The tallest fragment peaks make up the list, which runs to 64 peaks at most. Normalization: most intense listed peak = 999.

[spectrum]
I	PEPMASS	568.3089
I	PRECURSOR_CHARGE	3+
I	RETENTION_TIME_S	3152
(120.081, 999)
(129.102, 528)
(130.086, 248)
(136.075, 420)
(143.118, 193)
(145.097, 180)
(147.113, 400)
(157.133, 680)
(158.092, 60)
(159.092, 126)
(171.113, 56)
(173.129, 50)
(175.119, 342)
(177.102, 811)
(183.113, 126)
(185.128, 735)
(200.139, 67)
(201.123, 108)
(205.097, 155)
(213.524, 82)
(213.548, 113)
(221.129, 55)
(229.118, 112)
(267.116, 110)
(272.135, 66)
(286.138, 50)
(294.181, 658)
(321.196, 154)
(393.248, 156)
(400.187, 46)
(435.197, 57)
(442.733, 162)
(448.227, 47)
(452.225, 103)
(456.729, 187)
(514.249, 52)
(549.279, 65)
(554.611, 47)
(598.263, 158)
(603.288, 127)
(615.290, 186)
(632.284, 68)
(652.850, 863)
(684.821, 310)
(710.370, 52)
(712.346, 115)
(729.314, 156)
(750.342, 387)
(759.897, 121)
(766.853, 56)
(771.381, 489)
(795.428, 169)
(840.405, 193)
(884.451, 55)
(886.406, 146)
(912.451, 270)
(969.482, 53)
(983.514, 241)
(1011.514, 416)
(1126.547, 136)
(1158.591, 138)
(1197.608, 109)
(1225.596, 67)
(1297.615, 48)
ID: IAVDPSAGRDNTLVFK (confident)
Mass error: -0.1 ppm
Cleavages seen: 7 of 15
Protein's organism: Dreissena polymorpha
Measured neutral mass: 1701.905 Da
What each peak is:
120.081	F immonium
652.850	y12^2
185.128	b2
157.133	a2
294.181	y2
129.102	y1-H2O
147.113	y1
130.086	y1-NH3
795.428	y15^2
393.248	y3
759.897	y14^2
710.370	y13^2
286.138	internal-AVD

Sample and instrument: The specimen is from Dreissena polymorpha. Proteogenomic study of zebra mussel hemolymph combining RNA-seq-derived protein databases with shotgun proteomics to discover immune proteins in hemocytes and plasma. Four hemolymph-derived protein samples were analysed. Proteins were proteolysed with trypsin. These spectra were measured on Q Exactive.